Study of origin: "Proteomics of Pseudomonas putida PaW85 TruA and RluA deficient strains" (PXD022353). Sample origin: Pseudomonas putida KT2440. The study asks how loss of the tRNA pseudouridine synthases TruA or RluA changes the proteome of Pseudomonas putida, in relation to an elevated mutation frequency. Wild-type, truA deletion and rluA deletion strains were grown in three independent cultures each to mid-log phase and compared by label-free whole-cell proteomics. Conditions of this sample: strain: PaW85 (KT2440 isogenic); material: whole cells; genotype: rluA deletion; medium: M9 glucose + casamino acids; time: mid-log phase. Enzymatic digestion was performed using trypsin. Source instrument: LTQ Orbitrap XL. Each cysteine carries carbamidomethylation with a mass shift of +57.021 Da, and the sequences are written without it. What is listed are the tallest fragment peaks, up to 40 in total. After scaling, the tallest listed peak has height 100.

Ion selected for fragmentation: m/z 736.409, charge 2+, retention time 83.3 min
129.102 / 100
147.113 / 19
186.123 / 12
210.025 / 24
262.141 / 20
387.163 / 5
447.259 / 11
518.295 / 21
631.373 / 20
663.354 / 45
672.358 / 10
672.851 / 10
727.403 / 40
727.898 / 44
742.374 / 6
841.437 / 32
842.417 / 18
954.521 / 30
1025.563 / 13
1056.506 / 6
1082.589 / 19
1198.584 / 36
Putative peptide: RDDEIIVIAGKDK (confidence 0.99)
Elemental formula: C63H110N18O22; Monoisotopic mass: 1470.8042 Da; Explained intensity: 81%; Neutral mass: 1470.803 Da; Residues whose order the peaks leave open: R1-D3, E4-I6
Explained peaks:
147.113 y1
262.141 y2
447.259 y4
518.295 y5
631.373 y6
387.163 b3
742.374 b6
841.437 b7
954.521 b8
1025.563 b9
1082.589 b10
663.354 b12 2+
129.102 y1-H2O
727.403 prec-H2O 2+
727.898 prec-NH3 2+
186.123 internal-GK